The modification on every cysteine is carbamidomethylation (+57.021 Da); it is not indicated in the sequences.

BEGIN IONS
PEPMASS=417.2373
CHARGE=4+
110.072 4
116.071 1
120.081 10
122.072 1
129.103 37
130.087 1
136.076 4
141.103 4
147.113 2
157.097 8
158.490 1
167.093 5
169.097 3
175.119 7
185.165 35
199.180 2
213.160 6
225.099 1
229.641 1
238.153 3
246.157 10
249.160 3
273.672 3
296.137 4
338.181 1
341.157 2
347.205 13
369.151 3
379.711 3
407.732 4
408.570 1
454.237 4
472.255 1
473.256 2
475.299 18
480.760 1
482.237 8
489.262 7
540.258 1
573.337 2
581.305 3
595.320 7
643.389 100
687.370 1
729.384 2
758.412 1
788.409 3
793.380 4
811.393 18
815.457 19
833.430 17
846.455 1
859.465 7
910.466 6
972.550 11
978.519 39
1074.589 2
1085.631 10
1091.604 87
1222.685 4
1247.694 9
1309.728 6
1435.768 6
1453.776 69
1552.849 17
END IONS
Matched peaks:
175.119  y(1)
246.157  y(2)
347.205  y(3)
475.299  y(4)
238.153  y(4)²⁺
273.672  y(5)²⁺
643.389  y(6)
758.412  y(7)
379.711  y(7)²⁺
859.465  y(8)
972.550  y(9)
1085.631  y(10)
1222.685  y(11)
1309.728  y(12)
1453.776  y(14)
1552.849  y(15)
213.160  b(2)
581.305  b(6)
229.641  y(4)-NH3²⁺
1435.768  y(14)-H2O
185.165  a(2)
129.103  internal VG-CO
141.103  internal PA-CO
157.097  internal VG
169.097  internal PA
225.099  internal SH
338.181  internal SHL
369.151  internal GSSH
110.072  imm H
Best candidate: LVGSSHLLTDPAKTAR
Confidence: 99%
Mods: none
Theoretical neutral mass: 1664.9210 Da
Error: -0.5 ppm
Bonds covered: 14 of 15
Protein's organism: Escherichia coli

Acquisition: Sampled organism(s): Escherichia coli. Sample conditions: strain: chi1488 (minicell-producing); material: minicells (cell poles); extract: anti-GFP pull-down of MS2-GFP-bound RNA, on-bead tryptic digest. Proteins were subjected to digestion with trypsin. Instrument of acquisition: Q Exactive Plus. Charge deconvolution was applied to those fragments whose charge was readable.